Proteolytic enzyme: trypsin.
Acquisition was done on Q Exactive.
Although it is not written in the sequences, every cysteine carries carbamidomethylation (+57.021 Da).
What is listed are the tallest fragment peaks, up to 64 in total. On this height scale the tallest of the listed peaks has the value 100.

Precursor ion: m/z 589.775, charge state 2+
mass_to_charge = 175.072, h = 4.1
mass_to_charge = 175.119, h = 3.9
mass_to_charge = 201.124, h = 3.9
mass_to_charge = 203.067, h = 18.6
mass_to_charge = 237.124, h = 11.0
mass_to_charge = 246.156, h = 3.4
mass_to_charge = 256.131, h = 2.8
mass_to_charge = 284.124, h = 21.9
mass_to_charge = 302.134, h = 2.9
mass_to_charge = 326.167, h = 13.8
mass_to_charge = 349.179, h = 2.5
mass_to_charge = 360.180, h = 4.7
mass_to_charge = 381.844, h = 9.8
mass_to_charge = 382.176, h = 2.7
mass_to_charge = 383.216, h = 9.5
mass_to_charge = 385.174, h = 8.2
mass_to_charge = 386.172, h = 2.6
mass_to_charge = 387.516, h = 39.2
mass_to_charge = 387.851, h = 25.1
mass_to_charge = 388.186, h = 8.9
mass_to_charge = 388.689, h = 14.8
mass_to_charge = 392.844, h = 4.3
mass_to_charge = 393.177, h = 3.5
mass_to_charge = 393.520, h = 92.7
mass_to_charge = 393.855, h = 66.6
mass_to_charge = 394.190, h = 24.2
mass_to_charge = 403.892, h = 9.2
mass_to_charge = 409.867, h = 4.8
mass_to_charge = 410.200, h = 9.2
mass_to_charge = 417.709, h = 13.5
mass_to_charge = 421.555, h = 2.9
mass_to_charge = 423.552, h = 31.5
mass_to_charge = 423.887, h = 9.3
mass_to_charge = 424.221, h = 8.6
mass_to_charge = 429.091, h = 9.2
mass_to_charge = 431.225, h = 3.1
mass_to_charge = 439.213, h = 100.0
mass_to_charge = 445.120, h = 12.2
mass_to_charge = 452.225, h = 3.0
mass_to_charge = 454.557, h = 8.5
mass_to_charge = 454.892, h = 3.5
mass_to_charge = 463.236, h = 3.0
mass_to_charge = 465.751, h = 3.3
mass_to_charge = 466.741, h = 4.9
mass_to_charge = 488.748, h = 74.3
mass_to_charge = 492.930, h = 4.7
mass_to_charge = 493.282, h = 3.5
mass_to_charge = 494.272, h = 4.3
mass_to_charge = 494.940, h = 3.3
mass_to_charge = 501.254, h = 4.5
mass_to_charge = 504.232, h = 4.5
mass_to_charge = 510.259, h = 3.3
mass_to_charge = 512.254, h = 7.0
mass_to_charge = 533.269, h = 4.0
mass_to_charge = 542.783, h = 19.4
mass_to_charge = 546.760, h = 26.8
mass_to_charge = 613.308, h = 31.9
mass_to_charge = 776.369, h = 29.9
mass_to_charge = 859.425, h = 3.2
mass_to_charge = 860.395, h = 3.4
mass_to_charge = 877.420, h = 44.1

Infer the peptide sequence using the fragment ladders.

Given a precursor m/z of 589.775 and a charge of 2+, the neutral mass equals 1177.535 Da.

The y ladder begins at 19.018 (water plus a proton) and is read from the C-terminus:
y1 175.119: +156.101 = R
y2 246.156: +71.037 = A
y3 383.216: +137.060 = H
y4 512.254: +129.038 = E
y5 613.308: +101.054 = T
y6 776.369: +163.061 = Y
y7 877.420: +101.051 = T
Subtracting the last y ion from MH+: 301.12 = a gap, perhaps D + W

b ions: N-terminus first, starting mass one proton (1.007):
b2 203.067: +202.060 = a gap, perhaps A + M, or D + S
b3 302.134: +99.067 = V

These steps get as far as [202.060 Da]VTYTEHAR, leaving the gaps open.

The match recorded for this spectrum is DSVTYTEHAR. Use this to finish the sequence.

202.060 Da is DS, whose residues add up to 202.059.
Total: 1177.536 Da calculated, 1177.535 Da from the precursor.

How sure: 99%
Interpreted peaks:
m/z 175.072: a2
m/z 175.119: y1
m/z 201.124: int VT
m/z 203.067: b2
m/z 246.156: y2
m/z 284.124: b3-H2O
m/z 302.134: b3
m/z 383.216: y3
m/z 385.174: b4-H2O
m/z 388.689: y6++
m/z 439.213: y7++
m/z 488.748: y8++
m/z 512.254: y4
m/z 613.308: y5
m/z 776.369: y6
m/z 860.395: y7-NH3
m/z 877.420: y7